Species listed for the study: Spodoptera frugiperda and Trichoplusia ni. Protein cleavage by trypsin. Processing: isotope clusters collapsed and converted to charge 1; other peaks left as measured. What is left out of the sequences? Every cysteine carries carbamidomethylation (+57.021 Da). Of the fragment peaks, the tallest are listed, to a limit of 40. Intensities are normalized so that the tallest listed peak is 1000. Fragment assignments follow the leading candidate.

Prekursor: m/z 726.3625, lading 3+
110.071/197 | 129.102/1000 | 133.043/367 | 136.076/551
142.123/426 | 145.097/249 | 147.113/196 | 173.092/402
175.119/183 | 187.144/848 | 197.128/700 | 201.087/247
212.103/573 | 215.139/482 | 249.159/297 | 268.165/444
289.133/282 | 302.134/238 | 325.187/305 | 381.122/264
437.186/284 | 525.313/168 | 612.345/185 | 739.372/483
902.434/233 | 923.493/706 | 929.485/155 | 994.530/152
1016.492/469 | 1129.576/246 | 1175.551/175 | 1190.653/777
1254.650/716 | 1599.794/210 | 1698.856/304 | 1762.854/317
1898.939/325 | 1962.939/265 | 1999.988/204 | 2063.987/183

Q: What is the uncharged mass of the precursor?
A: The calculation (m/z − 1.00728) × 3 returns 2176.066 Da.

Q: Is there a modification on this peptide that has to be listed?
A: Yes. Modification list: oxidation on M13.

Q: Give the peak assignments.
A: y1+ +K at 147.113, y4+ +HQL at 525.313, y5+ +S at 612.345, y8+ +GM(ox)L at 929.485, y11+ +PVE at 1254.650, y14+ +GCK at 1599.794, y15+ +Y at 1762.854, y17+ +AE at 1962.939, y18+ +T at 2063.987, b2+ +IT at 215.139, y1-H2O+ at 129.102, y9-CH4SO+ at 994.530, y11-CH4SO+ at 1190.653, y15-CH4SO+ at 1698.856, y17-CH4SO+ at 1898.939, y18-CH4SO+ at 1999.988, b2-H2O+ at 197.128, b3-H2O+ at 268.165, a2+ at 187.144, int TAE at 302.134, int YGC at 381.122, imm(H) at 110.071, imm(C(cam)) at 133.043, imm(Y) at 136.076

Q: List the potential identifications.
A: ITAEYGCKPVEGM(ox)LSHQLK
Assignment confidence: firm, 99%

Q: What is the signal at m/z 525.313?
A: The peak at m/z 525.313 is the ion y4+, which here means the last 4 residues (HQLK), charge 1+.